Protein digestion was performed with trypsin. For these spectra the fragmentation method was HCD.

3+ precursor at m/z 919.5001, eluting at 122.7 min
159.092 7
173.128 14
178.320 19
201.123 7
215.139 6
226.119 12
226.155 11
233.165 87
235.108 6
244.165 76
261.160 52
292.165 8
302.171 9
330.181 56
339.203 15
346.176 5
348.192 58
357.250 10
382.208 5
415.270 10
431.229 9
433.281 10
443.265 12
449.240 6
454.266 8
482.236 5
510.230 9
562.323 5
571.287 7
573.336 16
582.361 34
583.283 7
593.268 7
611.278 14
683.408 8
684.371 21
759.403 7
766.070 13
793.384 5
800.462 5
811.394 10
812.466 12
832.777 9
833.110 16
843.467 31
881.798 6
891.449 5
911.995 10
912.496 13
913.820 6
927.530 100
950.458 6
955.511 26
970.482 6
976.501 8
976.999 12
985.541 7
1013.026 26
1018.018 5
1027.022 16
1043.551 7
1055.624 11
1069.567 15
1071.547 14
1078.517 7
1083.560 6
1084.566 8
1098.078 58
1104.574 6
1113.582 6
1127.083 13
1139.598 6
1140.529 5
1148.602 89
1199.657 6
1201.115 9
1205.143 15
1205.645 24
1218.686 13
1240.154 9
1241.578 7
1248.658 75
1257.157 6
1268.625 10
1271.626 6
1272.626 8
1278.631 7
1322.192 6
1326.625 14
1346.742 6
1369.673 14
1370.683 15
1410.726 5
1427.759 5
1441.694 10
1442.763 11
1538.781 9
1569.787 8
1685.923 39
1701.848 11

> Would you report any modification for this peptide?
No modifications to list.

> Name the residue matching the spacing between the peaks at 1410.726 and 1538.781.
Measured gap 128.055 versus residue mass 128.059: a match to glutamine (Q).

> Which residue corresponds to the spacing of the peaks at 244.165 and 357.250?
Between the peaks lies a gap of 113.085, matching leucine or isoleucine (L/I), for which the residue mass is 113.084.

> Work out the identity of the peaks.
244.165 y(2) +PK
357.250 y(3) +I
582.361 y(5) +PQ
683.408 y(6) +T
927.530 y(8) +PF
1055.624 y(9) +K
1218.686 y(10) +Y
1346.742 y(11) +Q
1685.923 y(14) +PEL
843.467 y(14)^2+
911.995 y(15)^2+ +H
955.511 y(16)^2+ +S
1013.026 y(17)^2+ +D
1069.567 y(18)^2+ +L
1098.078 y(19)^2+ +G
1148.602 y(20)^2+ +T
1205.143 y(21)^2+ +I
1248.658 y(22)^2+ +S
832.777 y(22)^3+
1322.192 y(23)^2+ +F
881.798 y(23)^3+
261.160 b(2) +LF
348.192 b(3) +S
562.323 b(5) +IT
1071.547 b(10)
1410.726 b(13) +PEL
1538.781 b(14) +Q
1701.848 b(15) +Y
1257.157 b(22)^2+
226.155 y(2)-H2O
812.466 y(7)-H2O
1139.598 y(20)-H2O^2+
1240.154 y(22)-NH3^2+
330.181 b(3)-H2O
443.265 b(4)-H2O
233.165 a(2)
1043.551 a(10)
913.820 precursor-NH3^3+
173.128 int. SI-CO
201.123 int. SI
215.139 int. IT
226.119 int. PQ
235.108 int. FS
292.165 int. YK
302.171 int. SIT
339.203 int. PQI
346.176 int. PFT
449.240 int. FSIT
571.287 int. PFTPQ
684.371 int. PFTPQI
759.403 int. PELQYK
833.110 y(22)^3+ isotope
912.496 y(15)^2+ isotope
1205.645 y(21)^2+ isotope

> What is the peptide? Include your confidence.
1. LFSITGLDSHPELQYKPFTPQIPK [strong, 90%]
Further peaks fit a co-eluting peptide: LMGMQLRPSAGEVWVNGQNLPTLSR (3+, m/z 918.81): y(5) 573.336, y(7) 800.462, y(9) 985.541, b(12) 1271.626, b(13) 1370.683